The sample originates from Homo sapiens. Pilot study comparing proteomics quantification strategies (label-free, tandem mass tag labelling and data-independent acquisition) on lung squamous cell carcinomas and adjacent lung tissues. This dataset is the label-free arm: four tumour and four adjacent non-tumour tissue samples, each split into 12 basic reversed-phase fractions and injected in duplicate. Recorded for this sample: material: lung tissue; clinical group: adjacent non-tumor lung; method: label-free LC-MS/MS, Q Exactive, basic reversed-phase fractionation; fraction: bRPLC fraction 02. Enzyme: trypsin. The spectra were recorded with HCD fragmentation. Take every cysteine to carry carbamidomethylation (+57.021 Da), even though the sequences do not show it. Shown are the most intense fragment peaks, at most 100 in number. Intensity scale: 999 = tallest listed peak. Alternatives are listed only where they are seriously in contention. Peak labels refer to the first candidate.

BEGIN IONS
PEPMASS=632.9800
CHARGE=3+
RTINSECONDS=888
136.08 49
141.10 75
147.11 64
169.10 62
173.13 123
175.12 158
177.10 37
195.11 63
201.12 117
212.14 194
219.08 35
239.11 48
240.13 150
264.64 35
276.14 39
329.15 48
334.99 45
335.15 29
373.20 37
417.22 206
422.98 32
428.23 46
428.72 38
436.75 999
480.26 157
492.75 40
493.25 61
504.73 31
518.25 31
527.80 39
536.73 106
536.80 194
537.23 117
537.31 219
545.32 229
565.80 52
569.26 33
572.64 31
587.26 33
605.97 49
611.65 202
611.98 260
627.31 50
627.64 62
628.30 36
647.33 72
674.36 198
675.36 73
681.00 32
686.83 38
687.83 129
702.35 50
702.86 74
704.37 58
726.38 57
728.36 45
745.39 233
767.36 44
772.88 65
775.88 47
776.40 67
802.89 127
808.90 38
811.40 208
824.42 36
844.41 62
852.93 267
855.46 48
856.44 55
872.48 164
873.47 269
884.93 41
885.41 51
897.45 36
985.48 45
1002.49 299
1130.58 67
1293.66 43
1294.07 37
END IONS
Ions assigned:
* 175.12 = y1 +R
* 417.22 = y4 +GNA
* 545.32 = y5 +K
* 674.36 = y6 +E
* 745.39 = y7 +A
* 373.20 = y7^2
* 873.47 = y8 +Q
* 1002.49 = y9 +E
* 1130.58 = y10 +K
* 565.80 = y10^2
* 1293.66 = y11 +Y
* 647.33 = y11^2
* 775.88 = y13^2 +EQ
* 811.40 = y14^2 +A
* 884.93 = y15^2 +M[Oxidation]
* 276.14 = b2 +KM[Oxidation]
* 264.64 = y5-NH3^2
* 728.36 = y7-NH3
* 855.46 = y8-H2O
* 856.44 = y8-NH3
* 428.23 = y8-H2O^2
* 428.72 = y8-NH3^2
* 985.48 = y9-NH3
* 492.75 = y9-H2O^2
* 493.25 = y9-NH3^2
* 702.35 = y12-H2O^2
* 702.86 = y12-NH3^2
* 767.36 = y13-NH3^2
* 802.89 = y14-NH3^2
* 852.93 = y15-CH4SO^2
* 212.14 = b2-CH4SO
* 611.65 = p-CH4SO^3
* 627.31 = p-NH3^3
* 329.15 = internal AEQ
* 136.08 = Y immonium
* 611.98 = p-CH4SO^3 isotope
Likeliest peptide: KM[Oxidation]AEQYKEQAEKGNAR (0.99)
Modifications: oxidation on M2; Chemical formula: C78H129N25O28S; Calculated monoisotopic mass: 1895.9160 Da; Cleavages seen: 12 of 15; Source protein: Myosin-11 (MYH11, P35749); Measured neutral mass: 1895.918 Da; Order not fixed by the main ion series: E4-Q5, G13-A15